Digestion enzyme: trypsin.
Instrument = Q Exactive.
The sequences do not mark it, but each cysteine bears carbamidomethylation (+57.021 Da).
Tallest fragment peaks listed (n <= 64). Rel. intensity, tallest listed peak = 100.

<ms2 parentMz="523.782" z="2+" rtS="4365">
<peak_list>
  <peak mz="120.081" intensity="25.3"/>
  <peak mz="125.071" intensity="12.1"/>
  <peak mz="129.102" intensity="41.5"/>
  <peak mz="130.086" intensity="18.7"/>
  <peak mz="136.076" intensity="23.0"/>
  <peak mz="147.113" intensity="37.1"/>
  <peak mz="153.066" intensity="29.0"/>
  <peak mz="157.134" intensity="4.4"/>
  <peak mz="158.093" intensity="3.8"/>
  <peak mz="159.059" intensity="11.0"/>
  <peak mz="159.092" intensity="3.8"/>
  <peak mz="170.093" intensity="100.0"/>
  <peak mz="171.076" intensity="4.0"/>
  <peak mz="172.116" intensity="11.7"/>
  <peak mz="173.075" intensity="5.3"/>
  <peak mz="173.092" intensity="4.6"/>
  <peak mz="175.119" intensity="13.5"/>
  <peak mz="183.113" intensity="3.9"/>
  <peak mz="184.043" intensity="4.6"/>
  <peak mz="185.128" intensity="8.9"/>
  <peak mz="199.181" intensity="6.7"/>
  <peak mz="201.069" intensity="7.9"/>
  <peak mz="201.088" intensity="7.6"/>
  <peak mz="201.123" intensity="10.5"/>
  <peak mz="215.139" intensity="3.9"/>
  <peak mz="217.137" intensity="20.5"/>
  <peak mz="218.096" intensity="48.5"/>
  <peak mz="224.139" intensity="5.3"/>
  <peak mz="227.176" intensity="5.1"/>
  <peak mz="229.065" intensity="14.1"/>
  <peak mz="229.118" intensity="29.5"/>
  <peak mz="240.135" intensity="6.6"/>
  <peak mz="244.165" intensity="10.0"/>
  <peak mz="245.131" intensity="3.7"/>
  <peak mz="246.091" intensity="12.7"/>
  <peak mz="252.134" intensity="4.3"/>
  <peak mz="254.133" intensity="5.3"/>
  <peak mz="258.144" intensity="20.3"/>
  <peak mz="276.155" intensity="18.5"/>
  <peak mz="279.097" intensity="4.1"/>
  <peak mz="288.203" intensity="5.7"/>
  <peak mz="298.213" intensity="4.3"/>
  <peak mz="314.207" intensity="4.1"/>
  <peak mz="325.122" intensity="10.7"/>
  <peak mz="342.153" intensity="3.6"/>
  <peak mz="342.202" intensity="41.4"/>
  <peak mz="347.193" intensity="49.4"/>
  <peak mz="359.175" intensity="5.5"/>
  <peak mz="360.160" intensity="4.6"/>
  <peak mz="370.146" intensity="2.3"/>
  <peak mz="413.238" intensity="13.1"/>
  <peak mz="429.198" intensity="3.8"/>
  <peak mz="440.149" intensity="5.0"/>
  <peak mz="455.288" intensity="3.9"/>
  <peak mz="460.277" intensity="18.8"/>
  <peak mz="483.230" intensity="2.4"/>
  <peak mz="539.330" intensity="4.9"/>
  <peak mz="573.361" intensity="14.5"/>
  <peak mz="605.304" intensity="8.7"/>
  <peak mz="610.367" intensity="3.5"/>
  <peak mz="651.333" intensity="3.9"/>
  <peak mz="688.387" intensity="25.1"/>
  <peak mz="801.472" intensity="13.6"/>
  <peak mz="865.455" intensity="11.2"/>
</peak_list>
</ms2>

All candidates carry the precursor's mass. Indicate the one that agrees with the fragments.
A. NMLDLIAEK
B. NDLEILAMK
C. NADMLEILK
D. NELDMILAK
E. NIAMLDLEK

A
Matching b and y ions: 9 for A, 1 for B, 1 for C, 1 for D and 2 for E.

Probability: 0.99
Peak annotations:
| m/z | ion |
|---|---|
| 147.11 | y1 |
| 276.16 | y2 |
| 347.19 | y3 |
| 460.28 | y4 |
| 573.36 | y5 |
| 688.39 | y6 |
| 801.47 | y7 |
| 246.09 | b2 |
| 359.18 | b3 |
| 129.10 | y1-H2O |
| 130.09 | y1-NH3 |
| 258.14 | y2-H2O |
| 229.07 | b2-NH3 |
| 218.10 | a2 |
| 298.21 | internal-LIA |
| 342.20 | internal-LDL |
| 360.16 | internal-MLD |
| 413.24 | internal-DLIA |
| 455.29 | internal-LDLI |